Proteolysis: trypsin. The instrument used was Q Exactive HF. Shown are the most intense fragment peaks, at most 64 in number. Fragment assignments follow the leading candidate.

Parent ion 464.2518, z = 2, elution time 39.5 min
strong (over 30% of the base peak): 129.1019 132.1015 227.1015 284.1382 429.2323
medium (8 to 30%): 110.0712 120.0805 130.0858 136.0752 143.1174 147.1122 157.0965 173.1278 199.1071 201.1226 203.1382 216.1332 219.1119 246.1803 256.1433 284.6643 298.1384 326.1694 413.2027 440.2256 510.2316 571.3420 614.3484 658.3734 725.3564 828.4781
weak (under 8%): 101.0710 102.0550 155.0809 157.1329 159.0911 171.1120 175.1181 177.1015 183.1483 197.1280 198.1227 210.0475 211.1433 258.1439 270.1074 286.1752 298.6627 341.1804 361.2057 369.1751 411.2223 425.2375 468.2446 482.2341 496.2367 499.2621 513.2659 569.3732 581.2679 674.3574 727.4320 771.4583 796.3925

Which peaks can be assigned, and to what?
102.0550 imm. E; 132.1015 y(1); 159.0911 imm. W; 198.1227 b(2)-H2O; 199.1071 b(2)-NH3; 203.1382 y(2); 216.1332 b(2); 298.1384 internal-PEA; 298.6627 b(5)(2+); 411.2223 y(4)-H2O; 429.2323 y(4); 482.2341 b(4)-NH3; 499.2621 b(4); 510.2316 internal-PWPE; 581.2679 internal-PWPEA; 725.3564 b(6); 796.3925 b(7)

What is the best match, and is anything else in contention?
SKPWPEAL
Certainty: 0.98

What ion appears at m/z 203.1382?
The ion at m/z 203.1382 is y(2), corresponding to the last 2 residues (AL), charge 1+.

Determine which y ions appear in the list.
y1, y2 and y4.

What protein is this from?
Angiotensin-converting enzyme (LOC116302489, A0A6P8IMP8, Actinia tenebrosa), residues 579 to 586.